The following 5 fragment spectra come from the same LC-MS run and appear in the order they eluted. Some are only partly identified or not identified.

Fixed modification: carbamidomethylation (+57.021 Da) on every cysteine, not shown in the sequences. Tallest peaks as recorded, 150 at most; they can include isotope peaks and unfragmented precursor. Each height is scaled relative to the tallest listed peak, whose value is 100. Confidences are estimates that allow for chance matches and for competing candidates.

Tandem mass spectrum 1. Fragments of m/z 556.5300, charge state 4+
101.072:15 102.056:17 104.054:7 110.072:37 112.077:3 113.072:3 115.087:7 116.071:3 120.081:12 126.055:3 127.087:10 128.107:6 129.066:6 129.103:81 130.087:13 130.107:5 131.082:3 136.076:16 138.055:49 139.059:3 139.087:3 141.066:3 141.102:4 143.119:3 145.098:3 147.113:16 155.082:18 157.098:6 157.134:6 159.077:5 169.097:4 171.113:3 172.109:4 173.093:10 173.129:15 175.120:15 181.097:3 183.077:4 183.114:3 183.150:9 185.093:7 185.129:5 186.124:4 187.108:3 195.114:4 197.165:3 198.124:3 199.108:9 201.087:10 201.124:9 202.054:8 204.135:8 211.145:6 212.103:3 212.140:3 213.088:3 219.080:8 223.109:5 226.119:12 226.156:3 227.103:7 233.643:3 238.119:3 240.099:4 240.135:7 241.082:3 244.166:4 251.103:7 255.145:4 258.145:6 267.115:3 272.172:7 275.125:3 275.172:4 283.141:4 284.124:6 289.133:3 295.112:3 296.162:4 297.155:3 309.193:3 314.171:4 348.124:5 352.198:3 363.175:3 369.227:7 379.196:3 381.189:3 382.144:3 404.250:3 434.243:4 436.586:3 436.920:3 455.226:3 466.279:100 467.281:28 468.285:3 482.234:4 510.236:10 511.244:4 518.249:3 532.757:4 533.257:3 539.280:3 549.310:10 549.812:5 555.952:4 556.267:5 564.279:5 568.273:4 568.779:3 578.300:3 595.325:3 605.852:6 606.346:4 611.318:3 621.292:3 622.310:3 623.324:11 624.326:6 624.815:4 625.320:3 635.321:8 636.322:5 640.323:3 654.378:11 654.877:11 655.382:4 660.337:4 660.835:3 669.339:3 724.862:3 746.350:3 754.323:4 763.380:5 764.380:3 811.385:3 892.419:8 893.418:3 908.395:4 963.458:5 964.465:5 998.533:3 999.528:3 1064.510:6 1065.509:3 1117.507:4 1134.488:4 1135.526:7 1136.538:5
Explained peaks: 147.113 is y1, 404.250 is y3, 564.279 is y4, 635.321 is y5, 763.380 is y6, 892.419 is y7, 963.458 is y8, 482.234 is y8++, 1064.510 is y9, 532.757 is y9++, 1135.526 is y10, 568.273 is y10++, 624.815 is y11++, 660.337 is y12++, 724.862 is y13++, 129.103 is y1-H2O, 130.087 is y1-NH3, 258.145 is y2-H2O, 746.350 is y6-NH3, 226.119 is b2-NH3, 113.072 is b2-H2O++, 379.196 is b6-H2O++, 622.310 is b11-NH3++, 101.072 is Imm-Q, 102.056 is Imm-E, 104.054 is Imm-M, 130.107 is y1-H2O 13C, 533.257 is y9++ 13C, 568.779 is y10++ 13C, 625.320 is y11++ 13C, 636.322 is y5 13C, 660.835 is y12++ 13C, 764.380 is y6 13C, 893.418 is y7 13C, 964.465 is y8 13C, 1065.509 is y9 13C, 1136.538 is y10 13C
Suggested sequence: KNWKAM[Oxidation]EALATAEQACKEK - 90%
Modified residues: oxidation on M6; Precursor neutral mass: 2222.091 Da

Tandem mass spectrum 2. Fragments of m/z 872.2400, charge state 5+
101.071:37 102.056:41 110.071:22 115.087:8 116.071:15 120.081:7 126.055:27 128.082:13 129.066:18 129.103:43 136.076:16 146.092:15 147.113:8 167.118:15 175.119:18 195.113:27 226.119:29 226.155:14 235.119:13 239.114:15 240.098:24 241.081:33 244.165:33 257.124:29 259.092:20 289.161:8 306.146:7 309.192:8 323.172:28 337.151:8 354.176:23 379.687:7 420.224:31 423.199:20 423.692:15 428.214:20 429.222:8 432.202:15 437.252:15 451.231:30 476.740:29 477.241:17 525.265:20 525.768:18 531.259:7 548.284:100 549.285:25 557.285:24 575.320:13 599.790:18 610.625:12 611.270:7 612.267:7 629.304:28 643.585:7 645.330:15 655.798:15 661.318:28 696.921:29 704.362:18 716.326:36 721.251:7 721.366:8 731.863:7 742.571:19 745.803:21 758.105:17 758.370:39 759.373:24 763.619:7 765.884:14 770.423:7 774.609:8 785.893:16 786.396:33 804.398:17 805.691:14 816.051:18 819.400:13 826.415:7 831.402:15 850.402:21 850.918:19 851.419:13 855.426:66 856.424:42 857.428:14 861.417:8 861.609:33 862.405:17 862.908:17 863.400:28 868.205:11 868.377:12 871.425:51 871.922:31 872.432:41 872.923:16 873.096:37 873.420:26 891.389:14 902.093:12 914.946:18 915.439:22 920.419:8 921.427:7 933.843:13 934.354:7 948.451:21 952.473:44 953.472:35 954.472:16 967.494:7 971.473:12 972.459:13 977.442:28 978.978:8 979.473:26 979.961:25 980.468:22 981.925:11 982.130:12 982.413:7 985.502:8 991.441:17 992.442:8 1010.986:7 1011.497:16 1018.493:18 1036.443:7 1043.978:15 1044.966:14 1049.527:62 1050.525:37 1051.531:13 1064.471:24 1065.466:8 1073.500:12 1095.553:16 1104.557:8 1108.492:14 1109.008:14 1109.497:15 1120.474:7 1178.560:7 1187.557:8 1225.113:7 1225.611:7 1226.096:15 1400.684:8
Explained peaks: 147.113 is y1, 661.318 is y6, 758.370 is y7, 379.687 is y7++, 855.426 is y8, 428.214 is y8++, 952.473 is y9, 476.740 is y9++, 1049.527 is y10, 525.265 is y10++, 1010.986 is y18++, 1225.113 is y22++, 257.124 is b2, 354.176 is b3, 451.231 is b4, 548.284 is b5, 804.398 is b7, 1095.553 is b10, 129.103 is y1-H2O, 239.114 is b2-H2O, 240.098 is b2-NH3, 337.151 is b3-NH3, 531.259 is b5-NH3, 786.396 is b7-H2O, 101.071 is a1, 323.172 is internal-QPP, 420.224 is internal-QPPP, 429.222 is internal-PPPH, 557.285 is internal-PPPHQ, 110.071 is Imm-H, 477.241 is y9++ 13C, 525.768 is y10++ 13C, 549.285 is b5 13C, 759.373 is y7 13C, 856.424 is y8 13C, 857.428 is y8 13C2, 953.472 is y9 13C, 954.472 is y9 13C2, 1050.525 is y10 13C, 1051.531 is y10 13C2, 1225.611 is y22++ 13C
Suggested sequence: QQPPPQQPPPQQPPPHQPPPHPQPHQQQQPPPPPQDSSK via the M+1 peak - 55% / QQPPPQQPPPQQPPPHQPPPHPQPHQQ[Deamidated]QQPPPPPQDSSK - 10% / QQPPPQQPPPQQPPPHQPPPHPQPHQQQ[Deamidated]QPPPPPQDSSK - 5% / QQPPPQQPPPQQPPPHQPPPHPQPHQ[Deamidated]QQQPPPPPQDSSK - 5% / another sequence or form - 25%
Precursor neutral mass: 4356.164 Da (M+1 peak)

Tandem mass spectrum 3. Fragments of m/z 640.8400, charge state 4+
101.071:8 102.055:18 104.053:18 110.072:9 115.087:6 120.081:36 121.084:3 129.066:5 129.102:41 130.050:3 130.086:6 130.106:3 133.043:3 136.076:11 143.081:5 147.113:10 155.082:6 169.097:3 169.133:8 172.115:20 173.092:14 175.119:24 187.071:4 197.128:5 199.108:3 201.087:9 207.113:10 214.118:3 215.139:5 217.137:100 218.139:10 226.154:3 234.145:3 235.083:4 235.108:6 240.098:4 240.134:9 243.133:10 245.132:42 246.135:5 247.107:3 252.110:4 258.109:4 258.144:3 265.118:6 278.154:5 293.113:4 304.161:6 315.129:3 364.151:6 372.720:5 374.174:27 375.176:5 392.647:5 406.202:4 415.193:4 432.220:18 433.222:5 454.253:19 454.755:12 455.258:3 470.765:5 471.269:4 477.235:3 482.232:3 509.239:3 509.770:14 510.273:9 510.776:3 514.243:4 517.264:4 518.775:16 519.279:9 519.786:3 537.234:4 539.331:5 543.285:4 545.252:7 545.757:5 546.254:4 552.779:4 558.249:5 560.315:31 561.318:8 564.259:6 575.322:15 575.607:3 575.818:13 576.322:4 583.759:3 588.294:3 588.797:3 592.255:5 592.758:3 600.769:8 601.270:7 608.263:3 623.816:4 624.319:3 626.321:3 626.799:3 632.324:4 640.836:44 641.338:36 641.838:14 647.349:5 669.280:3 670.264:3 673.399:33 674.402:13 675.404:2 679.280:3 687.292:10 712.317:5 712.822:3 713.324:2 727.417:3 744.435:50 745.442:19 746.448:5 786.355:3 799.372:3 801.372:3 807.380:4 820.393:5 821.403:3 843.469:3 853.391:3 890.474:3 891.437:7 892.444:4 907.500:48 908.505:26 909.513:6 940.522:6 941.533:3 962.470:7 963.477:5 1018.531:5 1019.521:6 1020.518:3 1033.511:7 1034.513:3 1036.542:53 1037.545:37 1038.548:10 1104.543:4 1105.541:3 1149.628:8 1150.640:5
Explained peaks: 175.119 is y1, 258.109 is b2, 240.098 is b2-H2O, 482.232 is b4-H2O, 101.071 is a1, 640.836 is prec++++, 102.055 is Imm-E, 136.076 is Imm-Y
Suggested sequence: QEEIQQKTKAVQ[Deamidated]LQYALDAQAR - 10% / QEEIQQKTKAVQLQ[Deamidated]YALDAQAR - 10% / QEEIQ[Deamidated]QKTKAVQLQYALDAQAR - 10% / QEEIQQ[Deamidated]KTKAVQLQYALDAQAR - 5% / another sequence or form - 65%
These differ only in where the modification sits.
Precursor neutral mass: 2559.331 Da

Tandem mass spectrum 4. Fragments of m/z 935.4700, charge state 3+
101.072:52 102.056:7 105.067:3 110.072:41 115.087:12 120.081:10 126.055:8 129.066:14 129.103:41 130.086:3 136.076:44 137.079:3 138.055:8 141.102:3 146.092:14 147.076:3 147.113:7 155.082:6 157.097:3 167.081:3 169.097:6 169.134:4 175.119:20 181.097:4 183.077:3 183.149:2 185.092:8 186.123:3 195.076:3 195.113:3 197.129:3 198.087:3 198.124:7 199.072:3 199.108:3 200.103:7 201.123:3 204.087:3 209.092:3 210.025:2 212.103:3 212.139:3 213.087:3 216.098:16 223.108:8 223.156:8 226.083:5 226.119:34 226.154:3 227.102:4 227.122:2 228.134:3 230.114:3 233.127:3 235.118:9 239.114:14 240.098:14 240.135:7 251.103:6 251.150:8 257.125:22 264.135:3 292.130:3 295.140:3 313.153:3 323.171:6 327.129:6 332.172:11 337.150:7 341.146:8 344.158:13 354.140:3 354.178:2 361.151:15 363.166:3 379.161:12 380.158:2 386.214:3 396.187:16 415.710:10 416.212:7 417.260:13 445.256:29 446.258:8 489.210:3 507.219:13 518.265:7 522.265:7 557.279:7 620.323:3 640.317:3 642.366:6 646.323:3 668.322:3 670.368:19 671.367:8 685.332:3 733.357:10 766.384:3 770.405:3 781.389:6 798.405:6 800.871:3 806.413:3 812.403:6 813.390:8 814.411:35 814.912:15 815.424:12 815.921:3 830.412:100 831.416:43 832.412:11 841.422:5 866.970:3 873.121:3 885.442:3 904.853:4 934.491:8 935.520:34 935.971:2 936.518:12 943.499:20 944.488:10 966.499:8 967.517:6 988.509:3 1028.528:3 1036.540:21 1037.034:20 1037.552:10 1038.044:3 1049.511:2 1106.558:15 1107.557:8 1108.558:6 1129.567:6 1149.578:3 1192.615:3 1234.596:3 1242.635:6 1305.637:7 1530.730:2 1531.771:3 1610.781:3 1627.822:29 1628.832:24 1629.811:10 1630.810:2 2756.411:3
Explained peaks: 175.119 is y1, 518.265 is y4, 646.323 is y5, 733.357 is y6, 830.412 is y7, 415.710 is y7++, 943.499 is y8, 1106.558 is y9, 1234.596 is y10, 1305.637 is y11, 1627.822 is y14, 814.411 is y14++, 1036.540 is y18++, 251.103 is b2, 379.161 is b3, 507.219 is b4, 812.403 is y7-H2O, 813.390 is y7-NH3, 1610.781 is y14-NH3, 361.151 is b3-H2O, 489.210 is b4-H2O, 223.108 is a2, 295.140 is internal-PSQ-H2O, 313.153 is internal-PSQ, 323.171 is internal-PQP, 332.172 is internal-PPH, 344.158 is internal-SQQ, 354.178 is internal-QQP, 363.166 is internal-AQY, 445.256 is internal-PPHL, 522.265 is internal-PPQAQ, 557.279 is internal-PQPPH, 670.368 is internal-PQPPHL, 685.332 is internal-PPQAQY, 101.072 is Imm-Q, 110.072 is Imm-H, 136.076 is Imm-Y, 137.079 is Imm-Y 13C, 416.212 is y7++ 13C, 446.258 is internal-PPHL 13C, 671.367 is internal-PQPPHL 13C, 814.912 is y14++ 13C, 831.416 is y7 13C, 832.412 is y7 13C2, 1037.034 is y18++ 13C, 1107.557 is y9 13C, 1108.558 is y9 13C2, 1628.832 is y14 13C
Suggested sequence: YSQQPQPPHLPPQAQYLPSQSQQR via the M+1 peak - 90%
Modified residues: none; Precursor neutral mass: 2803.388 Da (M+1 peak)

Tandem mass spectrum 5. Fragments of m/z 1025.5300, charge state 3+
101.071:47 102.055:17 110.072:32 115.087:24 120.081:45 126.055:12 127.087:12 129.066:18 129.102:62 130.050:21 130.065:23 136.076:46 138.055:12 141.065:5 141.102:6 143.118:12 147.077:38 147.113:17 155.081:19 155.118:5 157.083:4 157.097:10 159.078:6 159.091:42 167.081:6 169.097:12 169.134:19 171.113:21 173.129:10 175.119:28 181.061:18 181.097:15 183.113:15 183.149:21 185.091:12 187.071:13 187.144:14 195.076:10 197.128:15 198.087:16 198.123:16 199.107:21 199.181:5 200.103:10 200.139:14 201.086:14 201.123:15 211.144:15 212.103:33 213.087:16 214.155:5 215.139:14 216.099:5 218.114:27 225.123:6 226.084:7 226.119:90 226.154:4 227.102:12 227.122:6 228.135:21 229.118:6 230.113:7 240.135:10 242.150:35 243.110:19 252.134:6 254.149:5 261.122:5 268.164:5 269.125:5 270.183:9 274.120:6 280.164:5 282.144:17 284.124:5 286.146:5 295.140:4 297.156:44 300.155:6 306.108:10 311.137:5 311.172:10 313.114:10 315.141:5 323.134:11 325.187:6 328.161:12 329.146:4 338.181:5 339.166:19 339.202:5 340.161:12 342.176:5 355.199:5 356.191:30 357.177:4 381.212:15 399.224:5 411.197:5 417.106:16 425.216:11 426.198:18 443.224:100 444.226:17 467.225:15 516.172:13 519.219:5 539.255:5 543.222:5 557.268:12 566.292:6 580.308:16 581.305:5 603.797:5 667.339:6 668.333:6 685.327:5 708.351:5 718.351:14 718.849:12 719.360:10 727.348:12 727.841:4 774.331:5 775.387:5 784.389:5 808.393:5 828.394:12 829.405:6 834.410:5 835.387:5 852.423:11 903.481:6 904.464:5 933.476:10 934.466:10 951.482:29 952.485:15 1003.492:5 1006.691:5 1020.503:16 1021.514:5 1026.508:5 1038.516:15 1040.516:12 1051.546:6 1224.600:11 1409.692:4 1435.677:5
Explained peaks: 147.077 is y1, 218.114 is y2, 443.224 is y4, 557.268 is y5, 685.327 is y6, 784.389 is y7, 199.107 is b2, 300.155 is b3, 399.224 is b4, 667.339 is b7, 852.423 is b9, 951.482 is b10, 1038.516 is b11, 1224.600 is b12, 129.066 is y1-H2O, 130.050 is y1-NH3, 200.103 is y2-H2O, 201.086 is y2-NH3, 328.161 is y3-H2O, 329.146 is y3-NH3, 425.216 is y4-H2O, 426.198 is y4-NH3, 181.097 is b2-H2O, 282.144 is b3-H2O, 381.212 is b4-H2O, 834.410 is b9-H2O, 835.387 is b9-NH3, 933.476 is b10-H2O, 934.466 is b10-NH3, 1020.503 is b11-H2O, 171.113 is a2, 254.149 is internal-VGP, 269.125 is internal-GPN, 297.156 is internal-PQA, 340.161 is internal-QNP, 342.176 is internal-VQN, 355.199 is internal-PTVG, 356.191 is internal-LQN, 411.197 is internal-NPQA, 566.292 is internal-PTVGPN, 101.071 is Imm-Q, 159.091 is Imm-W, 444.226 is y4 13C, 952.485 is b10 13C, 1021.514 is b11-H2O 13C
Suggested sequence: TPTVGPNGQVSWQTLQLQNLQVQNPQAQ - 90%
Modified residues: none; Precursor neutral mass: 3073.568 Da

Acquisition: The sample originates from Homo sapiens. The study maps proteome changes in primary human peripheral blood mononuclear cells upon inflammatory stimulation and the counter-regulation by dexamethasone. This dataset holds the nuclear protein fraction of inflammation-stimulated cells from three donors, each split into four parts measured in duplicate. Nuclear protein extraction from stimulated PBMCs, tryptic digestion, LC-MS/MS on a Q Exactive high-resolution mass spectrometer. Sample details: material: peripheral blood mononuclear cells; treatment: inflammatory stimulation; extract: nuclear proteins; method: Q Exactive LC-MS/MS. The peptide ions were fragmented by HCD.